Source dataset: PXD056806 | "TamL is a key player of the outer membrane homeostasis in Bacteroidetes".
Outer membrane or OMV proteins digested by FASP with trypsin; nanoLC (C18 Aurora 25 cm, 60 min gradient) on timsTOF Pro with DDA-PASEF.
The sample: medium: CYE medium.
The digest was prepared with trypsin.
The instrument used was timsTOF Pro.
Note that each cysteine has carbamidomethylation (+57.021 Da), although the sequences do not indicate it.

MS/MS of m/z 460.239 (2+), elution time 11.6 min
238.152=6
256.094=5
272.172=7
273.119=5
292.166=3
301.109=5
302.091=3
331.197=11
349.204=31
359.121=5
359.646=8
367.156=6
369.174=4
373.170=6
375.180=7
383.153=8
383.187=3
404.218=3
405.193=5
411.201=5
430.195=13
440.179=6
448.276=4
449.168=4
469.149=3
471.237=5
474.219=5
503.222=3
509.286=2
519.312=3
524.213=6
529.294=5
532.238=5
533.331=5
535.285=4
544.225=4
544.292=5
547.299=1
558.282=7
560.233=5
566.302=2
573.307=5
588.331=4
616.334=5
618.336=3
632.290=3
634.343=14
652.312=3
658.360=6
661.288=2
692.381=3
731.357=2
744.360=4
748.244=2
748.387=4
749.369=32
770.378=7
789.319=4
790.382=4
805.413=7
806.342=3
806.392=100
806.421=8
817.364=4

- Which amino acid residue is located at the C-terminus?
  Lysine, symbol K.

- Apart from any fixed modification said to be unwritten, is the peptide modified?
  No, none.

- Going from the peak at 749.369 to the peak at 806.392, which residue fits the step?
  That is a gap of 57.023, so it matches glycine (G) (residue mass 57.021).

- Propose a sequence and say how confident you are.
  1) LGDSSEIAK	high, 98%

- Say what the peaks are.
  b4 (373.170), y5-H2O (529.294), y5 (547.299), y6-H2O (616.334), y6 (634.343), y7-H2O (731.357), y7 (749.369), y8 (806.392)

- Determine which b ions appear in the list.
  b4.

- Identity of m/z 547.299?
  At m/z 547.299: y5, corresponding to the last 5 residues (SEIAK), charge 1+.

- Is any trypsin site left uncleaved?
  None were missed.